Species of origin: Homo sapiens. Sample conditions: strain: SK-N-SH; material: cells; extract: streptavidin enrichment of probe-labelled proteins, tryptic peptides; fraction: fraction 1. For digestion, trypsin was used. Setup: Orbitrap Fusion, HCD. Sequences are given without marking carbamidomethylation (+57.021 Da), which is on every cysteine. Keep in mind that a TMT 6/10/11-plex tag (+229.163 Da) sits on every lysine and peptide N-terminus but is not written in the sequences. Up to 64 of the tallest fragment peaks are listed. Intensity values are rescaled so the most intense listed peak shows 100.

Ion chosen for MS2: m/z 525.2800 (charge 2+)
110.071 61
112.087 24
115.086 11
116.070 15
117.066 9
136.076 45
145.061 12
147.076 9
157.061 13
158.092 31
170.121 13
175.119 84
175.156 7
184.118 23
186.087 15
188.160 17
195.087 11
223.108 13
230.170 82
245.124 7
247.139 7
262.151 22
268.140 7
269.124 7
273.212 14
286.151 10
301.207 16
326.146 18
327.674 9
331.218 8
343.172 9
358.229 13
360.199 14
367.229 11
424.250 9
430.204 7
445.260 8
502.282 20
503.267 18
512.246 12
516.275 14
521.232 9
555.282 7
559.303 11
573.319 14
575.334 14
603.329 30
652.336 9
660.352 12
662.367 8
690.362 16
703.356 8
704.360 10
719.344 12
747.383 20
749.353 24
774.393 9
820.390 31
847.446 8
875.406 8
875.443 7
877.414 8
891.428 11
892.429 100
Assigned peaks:
175.119 y1 +R
360.199 y3 +GQ
749.353 y8
301.207 b1 +A
358.229 b2 +G
445.260 b3 +S
502.282 b4 +G
603.329 b5 +T
690.362 b6 +S
747.383 b7 +G
875.443 b8 +Q
158.092 y1-NH3
286.151 y2-NH3
343.172 y3-NH3
430.204 y4-NH3
273.212 a1
575.334 a5
662.367 a6
847.446 a8
516.275 prec-H2O^2
112.087 immonium R-NH3
230.170 whole tag
Peptide: AGSGTSGQR
Confidence: 99%
Calculated monoisotopic mass: 1048.5464 Da | Mass error: -0.9 ppm | Explained intensity: 42% | Bonds covered: 8 of 8 | Protein: Procollagen C-endopeptidase enhancer 1 (PCOLCE, Q15113) | Residues: 99-107 | Organism: Homo sapiens | Neutral mass: 1048.545 Da